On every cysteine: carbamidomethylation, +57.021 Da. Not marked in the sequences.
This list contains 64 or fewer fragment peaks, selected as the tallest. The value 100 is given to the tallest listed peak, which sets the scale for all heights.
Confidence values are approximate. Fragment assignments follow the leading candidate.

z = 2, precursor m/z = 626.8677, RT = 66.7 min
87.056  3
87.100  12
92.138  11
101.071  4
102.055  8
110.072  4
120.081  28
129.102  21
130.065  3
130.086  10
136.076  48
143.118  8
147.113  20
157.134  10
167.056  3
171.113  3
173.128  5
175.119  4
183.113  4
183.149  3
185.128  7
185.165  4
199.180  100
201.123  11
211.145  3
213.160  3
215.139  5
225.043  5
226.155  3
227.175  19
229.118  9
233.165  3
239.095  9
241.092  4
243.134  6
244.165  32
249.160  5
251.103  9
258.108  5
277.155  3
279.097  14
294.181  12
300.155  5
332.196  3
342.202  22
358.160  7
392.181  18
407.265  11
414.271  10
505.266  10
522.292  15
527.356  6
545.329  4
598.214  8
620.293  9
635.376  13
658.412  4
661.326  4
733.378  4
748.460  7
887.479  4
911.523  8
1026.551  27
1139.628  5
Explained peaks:
| m/z | ion |
|---|---|
| 147.113 | y(1) |
| 294.181 | y(2) |
| 407.265 | y(3) |
| 522.292 | y(4) |
| 635.376 | y(5) |
| 748.460 | y(6) |
| 911.523 | y(7) |
| 1026.551 | y(8) |
| 1139.628 | y(9) |
| 227.175 | b(2) |
| 342.202 | b(3) |
| 505.266 | b(4) |
| 129.102 | y(1)-H2O |
| 130.086 | y(1)-NH3 |
| 277.155 | y(2)-NH3 |
| 199.180 | a(2) |
| 201.123 | internal-ID-CO |
| 229.118 | internal-ID |
| 251.103 | internal-DY-CO |
| 279.097 | internal-DY |
| 392.181 | internal-IDY |
| 120.081 | immonium F |
| 136.076 | immonium Y |
Ranking:
1. IIDYLIDLFK, probability 99%
Formula: C62H97N11O16
Monoisotopic mass: 1251.7115 Da
Mass error: +7.5 ppm
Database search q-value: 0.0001
Protein: Chaperone protein DnaK (dnaK, A3DF25)
Location: 207-216
Neutral mass: 1251.721 Da
Stretches of unproven order: none

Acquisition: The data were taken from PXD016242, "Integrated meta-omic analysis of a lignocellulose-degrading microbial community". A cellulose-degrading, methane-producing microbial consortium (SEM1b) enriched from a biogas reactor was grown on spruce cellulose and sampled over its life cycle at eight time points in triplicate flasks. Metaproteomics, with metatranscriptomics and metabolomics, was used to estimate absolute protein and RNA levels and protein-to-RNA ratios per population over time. Experimental condition: organism: SEM1b microbial consortium (Ruminiclostridium thermocellum, Coprothermobacter proteolyticus, Methanothermobacter thermautotrophicus and others); material: cells from culture; medium: spruce cellulose medium; time: 23 h. The digestion used trypsin. Instrument and fragmentation method: Q Exactive, HCD.